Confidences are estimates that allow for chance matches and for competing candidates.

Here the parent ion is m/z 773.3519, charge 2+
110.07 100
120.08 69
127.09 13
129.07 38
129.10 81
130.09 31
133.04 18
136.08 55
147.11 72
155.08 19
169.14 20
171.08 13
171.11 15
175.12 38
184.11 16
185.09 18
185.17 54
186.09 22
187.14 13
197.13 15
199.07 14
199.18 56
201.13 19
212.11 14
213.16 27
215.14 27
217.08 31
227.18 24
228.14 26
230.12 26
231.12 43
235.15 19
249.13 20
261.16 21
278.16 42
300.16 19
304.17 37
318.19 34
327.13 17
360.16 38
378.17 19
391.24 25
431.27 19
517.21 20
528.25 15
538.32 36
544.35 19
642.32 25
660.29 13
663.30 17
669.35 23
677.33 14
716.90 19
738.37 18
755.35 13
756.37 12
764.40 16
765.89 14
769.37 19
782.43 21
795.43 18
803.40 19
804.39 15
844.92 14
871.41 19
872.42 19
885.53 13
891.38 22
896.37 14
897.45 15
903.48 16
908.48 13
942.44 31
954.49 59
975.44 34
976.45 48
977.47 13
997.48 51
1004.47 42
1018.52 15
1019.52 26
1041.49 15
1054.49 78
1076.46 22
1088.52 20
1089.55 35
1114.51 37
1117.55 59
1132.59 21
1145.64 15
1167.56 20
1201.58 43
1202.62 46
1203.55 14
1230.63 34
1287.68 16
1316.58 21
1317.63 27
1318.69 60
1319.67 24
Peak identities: 147.11: y1 +K; 278.16: y2 +M; 391.24: y3 +L; 669.35: y5 +MF; 782.43: y6 +L; 897.45: y7 +D; 954.49: y8 +G; 1114.51: y9 +C[Carbamidomethyl]; 1316.58: y11 +DS; 129.07: b2 +GA; 230.12: b3 +T; 129.10: y1-H2O; 130.09: y1-NH3; 212.11: b3-H2O; 327.13: b4-H2O; 120.08: immonium F; 133.04: immonium C(cam)
Interpretation: GATDSC[Carbamidomethyl]GDLMFLMK 99%
Formula: C64H104N16O22S3; Monoisotopic mass: 1544.6673 Da; Backbone bonds with an ion: 10 of 13; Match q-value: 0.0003; Protein match: Chromobox protein homolog 5 (CBX5, P45973); Peptide ends: one end was not made by the enzyme; Residues the ladder does not order: G1-A2, D4-S5, M10-F11

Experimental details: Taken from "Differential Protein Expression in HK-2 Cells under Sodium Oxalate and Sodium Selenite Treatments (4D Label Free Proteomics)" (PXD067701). Sample source (organism): Homo sapiens. Recorded for this sample: strain: HK-2; material: cells. The peptides come from proteins digested with trypsin. The peptide ions were fragmented by HCD; the mass spectrometer was Q Exactive.